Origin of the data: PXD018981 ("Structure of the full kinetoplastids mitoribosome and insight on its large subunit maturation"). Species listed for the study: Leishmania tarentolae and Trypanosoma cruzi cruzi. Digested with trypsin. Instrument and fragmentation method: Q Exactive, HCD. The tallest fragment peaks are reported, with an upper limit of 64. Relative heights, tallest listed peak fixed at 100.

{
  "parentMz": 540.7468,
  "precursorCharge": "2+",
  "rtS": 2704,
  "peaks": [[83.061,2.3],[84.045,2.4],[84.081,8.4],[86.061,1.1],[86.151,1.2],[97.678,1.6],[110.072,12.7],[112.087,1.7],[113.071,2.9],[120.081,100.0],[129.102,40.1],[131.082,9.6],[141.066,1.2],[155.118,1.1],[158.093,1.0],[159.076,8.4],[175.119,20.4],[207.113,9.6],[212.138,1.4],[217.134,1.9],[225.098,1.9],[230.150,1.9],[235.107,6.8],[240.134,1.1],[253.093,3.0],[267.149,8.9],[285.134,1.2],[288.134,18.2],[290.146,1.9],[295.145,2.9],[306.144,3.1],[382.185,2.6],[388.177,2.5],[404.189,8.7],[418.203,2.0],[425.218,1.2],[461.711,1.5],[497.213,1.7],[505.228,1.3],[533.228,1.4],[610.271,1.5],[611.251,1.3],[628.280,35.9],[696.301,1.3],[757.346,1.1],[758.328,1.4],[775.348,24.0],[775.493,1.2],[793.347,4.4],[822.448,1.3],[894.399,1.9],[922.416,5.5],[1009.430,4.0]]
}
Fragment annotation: y(1) +R (175.119), y(2) +D (290.146), y(3) +N (404.189), y(5) +SH (628.280), y(6) +F (775.348), y(6)^2 (388.177), y(7) +F (922.416), y(7)^2 (461.711), y(8)^2 +S (505.228), b(2) +AS (159.076), b(3) +F (306.144), y(1)-NH3 (158.093), y(5)-H2O (610.271), y(5)-NH3 (611.251), y(6)-NH3 (758.328), b(2)-H2O (141.066), b(3)-H2O (288.134), a(2) (131.082), int. SF-CO (207.113), int. SH (225.098), int. SF (235.107), int. FF-CO (267.149), int. FF (295.145), immonium H (110.072), immonium R-NH3 (112.087), immonium F (120.081)
Plausible peptides:
* ASFFSHNDR - 99%
PTMs: none
Molecular formula: C47H65N15O15
Calculated monoisotopic mass: 1079.4785 Da
Precursor error: +0.5 ppm
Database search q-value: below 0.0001
Protein match: [acyl-carrier-protein] S-malonyltransferase (LtaPh_3535100, A0A640KTC9)
Species: Leishmania tarentolae
Order not shown by the fragments: S5-H6